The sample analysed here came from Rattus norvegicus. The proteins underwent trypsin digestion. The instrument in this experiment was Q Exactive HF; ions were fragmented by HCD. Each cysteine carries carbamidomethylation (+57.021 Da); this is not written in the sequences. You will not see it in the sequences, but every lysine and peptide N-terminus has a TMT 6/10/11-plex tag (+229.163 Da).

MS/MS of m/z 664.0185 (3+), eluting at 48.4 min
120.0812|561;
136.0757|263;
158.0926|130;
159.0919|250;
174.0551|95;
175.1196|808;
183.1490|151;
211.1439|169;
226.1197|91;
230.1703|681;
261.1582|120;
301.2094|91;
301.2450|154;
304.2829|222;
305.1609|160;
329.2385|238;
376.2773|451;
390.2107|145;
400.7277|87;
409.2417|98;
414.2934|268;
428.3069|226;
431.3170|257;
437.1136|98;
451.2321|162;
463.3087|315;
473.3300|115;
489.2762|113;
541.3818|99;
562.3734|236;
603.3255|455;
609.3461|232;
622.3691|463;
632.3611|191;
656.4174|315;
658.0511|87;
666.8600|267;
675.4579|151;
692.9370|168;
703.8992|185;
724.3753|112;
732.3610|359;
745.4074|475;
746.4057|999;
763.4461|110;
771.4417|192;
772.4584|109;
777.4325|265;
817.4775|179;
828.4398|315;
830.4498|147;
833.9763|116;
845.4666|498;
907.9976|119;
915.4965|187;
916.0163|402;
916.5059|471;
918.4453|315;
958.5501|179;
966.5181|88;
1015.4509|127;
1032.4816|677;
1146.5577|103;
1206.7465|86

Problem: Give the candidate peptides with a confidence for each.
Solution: AIW[Dioxidation]NVINWENVSQR
Match probability: 90%
Also possible: -

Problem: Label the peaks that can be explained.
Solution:
| m/z | ion |
|---|---|
| 158.0926 | y1-NH3 |
| 159.0919 | imm W |
| 175.1196 | y1 |
| 230.1703 | cleaved tag |
| 301.2094 | b1 |
| 390.2107 | y3 |
| 414.2934 | b2 |
| 489.2762 | y4 |
| 603.3255 | y5 |
| 632.3611 | b3 |
| 732.3610 | y6 |
| 746.4057 | b4 |
| 817.4775 | a5 |
| 828.4398 | b5-NH3 |
| 845.4666 | b5 |
| 918.4453 | y7 |
| 958.5501 | b6 |
| 1015.4509 | y8-NH3 |
| 1032.4816 | y8 |

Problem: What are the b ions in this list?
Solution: b1, b2, b3, b4, b5 and b6.

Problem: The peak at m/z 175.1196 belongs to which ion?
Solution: The peak at m/z 175.1196 comes from y1, that is, the last residue (R), charge 1+.

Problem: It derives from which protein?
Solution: Superoxide dismutase [Mn], mitochondrial (Sod2, P07895), residues 203 to 216.

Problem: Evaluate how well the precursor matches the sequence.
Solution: Calculation gives m/z 664.0163, hence an error of +3.3 ppm.